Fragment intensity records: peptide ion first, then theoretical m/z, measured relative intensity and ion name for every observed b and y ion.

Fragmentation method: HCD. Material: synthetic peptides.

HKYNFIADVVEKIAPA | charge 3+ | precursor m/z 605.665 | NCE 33
187.108 | 999 <y2>
258.145 | 170 <y3>
266.161 | 90 <b2>
345.672 | 50 <b5(2+)>
364.221 | 50 <y7(2+)>
371.229 | 50 <y4>
402.214 | 70 <b6(2+)>
429.224 | 50 <b3>
437.732 | 40 <b7(2+)>
495.246 | 360 <b8(2+)>
499.324 | 80 <y5>
544.780 | 80 <b9(2+)>
628.366 | 160 <y6>
658.835 | 40 <b11(2+)>
690.336 | 130 <b5>
727.435 | 220 <y7>
779.425 | 40 <b13(2+)>
803.420 | 100 <b6>
814.943 | 100 <b14(2+)>
874.457 | 40 <b7>
941.530 | 60 <y9>
989.484 | 100 <b8>
1012.567 | 70 <y10>
1088.552 | 90 <b9>
1187.621 | 50 <b10>
1316.663 | 50 <b11>

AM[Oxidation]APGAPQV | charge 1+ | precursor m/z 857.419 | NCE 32
219.080 | 100 <b2>
246.145 | 60 <y2>
290.117 | 120 <b3>
343.198 | 999 <y3>
414.235 | 60 <y4>
444.191 | 130 <b5>
471.256 | 10 <y5>
515.228 | 280 <b6>
568.309 | 490 <y6>
612.281 | 10 <b7>
639.346 | 110 <y7>
740.340 | 10 <b8>

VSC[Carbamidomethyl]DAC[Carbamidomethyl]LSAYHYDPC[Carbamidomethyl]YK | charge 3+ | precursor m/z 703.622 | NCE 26
147.113 | 110 <y1>
187.108 | 340 <b2>
310.176 | 60 <y2>
462.165 | 50 <b4>
470.207 | 50 <y3>
491.708 | 40 <y7(2+)>
567.260 | 999 <y4>
608.758 | 40 <y9(2+)>
652.274 | 160 <y10(2+)>
682.286 | 120 <y5>
708.816 | 90 <y11(2+)>
788.832 | 350 <y12(2+)>
824.350 | 410 <y13(2+)>
845.350 | 90 <y6>
881.864 | 699 <y14(2+)>
961.879 | 699 <y15(2+)>
982.409 | 170 <y7>
1005.395 | 749 <y16(2+)>
1145.472 | 110 <y8>
1216.509 | 60 <y9>
1303.541 | 100 <y10>

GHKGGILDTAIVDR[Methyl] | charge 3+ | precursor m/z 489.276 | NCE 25
189.135 | 150 <y1>
195.088 | 130 <b2>
258.661 | 120 <y4(2+)>
294.179 | 80 <y5(2+)>
304.162 | 140 <y2>
332.200 | 230 <b7(2+)>
344.703 | 90 <y6(2+)>
389.714 | 350 <b8(2+)>
403.230 | 849 <y3>
440.238 | 280 <b9(2+)>
475.756 | 330 <b10(2+)>
516.314 | 999 <y4>
532.298 | 90 <b11(2+)>
550.310 | 150 <b6>
587.351 | 509 <y5>
636.370 | 90 <y12(2+)>
639.346 | 30 <b13(2+)>
663.394 | 160 <b7>
688.399 | 280 <y6>
778.421 | 150 <b8>
803.426 | 320 <y7>
879.468 | 40 <b9>
950.505 | 180 <b10>